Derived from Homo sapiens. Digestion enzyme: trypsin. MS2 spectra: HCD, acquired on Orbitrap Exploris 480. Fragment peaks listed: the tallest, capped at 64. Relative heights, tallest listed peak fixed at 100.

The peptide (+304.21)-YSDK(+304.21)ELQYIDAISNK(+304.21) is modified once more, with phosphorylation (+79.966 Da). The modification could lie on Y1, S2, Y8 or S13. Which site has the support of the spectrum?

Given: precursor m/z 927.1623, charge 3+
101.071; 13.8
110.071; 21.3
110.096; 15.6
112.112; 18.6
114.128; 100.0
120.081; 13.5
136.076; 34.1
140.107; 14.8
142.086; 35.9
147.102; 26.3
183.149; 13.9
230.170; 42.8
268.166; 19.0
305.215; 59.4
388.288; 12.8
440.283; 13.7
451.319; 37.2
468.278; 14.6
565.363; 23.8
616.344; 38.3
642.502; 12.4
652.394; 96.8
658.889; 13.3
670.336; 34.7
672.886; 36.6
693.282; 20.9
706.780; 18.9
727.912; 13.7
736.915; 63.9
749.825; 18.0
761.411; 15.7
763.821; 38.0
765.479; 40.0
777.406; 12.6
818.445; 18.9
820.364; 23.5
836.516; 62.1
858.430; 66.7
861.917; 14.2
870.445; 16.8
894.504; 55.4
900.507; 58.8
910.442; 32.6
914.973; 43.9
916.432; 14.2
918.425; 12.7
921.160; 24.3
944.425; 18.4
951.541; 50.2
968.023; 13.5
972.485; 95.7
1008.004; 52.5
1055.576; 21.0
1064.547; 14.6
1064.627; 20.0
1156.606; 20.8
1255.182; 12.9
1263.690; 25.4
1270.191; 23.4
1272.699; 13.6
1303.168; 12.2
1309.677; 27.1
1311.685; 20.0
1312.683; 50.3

Localization to Y8 is in line with y3 at 652.394, b8^2+ at 858.430 and b10^2+ at 972.485; localization to S13 is not. Modification at Y8 explains b5^2+ at 616.344, b6^2+ at 672.886 and b7^2+ at 736.915; modification at S2 does not. Y8 accounts for b5^2+ at 616.344, b6^2+ at 672.886 and b7^2+ at 736.915, which Y1 cannot do. Y8 carries the modification: (+304.21)-YSDK(+304.21)ELQY(+79.97)IDAISNK(+304.21).

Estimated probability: 0.99
Interpreted peaks: [(101.071, "imm Q"), (136.076, "imm Y"), (305.215, "cleaved tag"), (440.283, "a1"), (451.319, "y1"), (468.278, "b1"), (565.363, "y2"), (616.344, "b5^2+"), (652.394, "y3"), (670.336, "b3"), (672.886, "b6^2+"), (727.912, "b7-H2O^2+"), (736.915, "b7^2+"), (765.479, "y4"), (836.516, "y5"), (858.430, "b8^2+"), (894.504, "p-H3PO4^3+"), (914.973, "b9^2+"), (921.160, "p-H2O^3+"), (951.541, "y6"), (972.485, "b10^2+"), (1008.004, "b11^2+"), (1055.576, "y12^2+"), (1064.547, "b12^2+"), (1064.627, "y7"), (1156.606, "y14^2+")]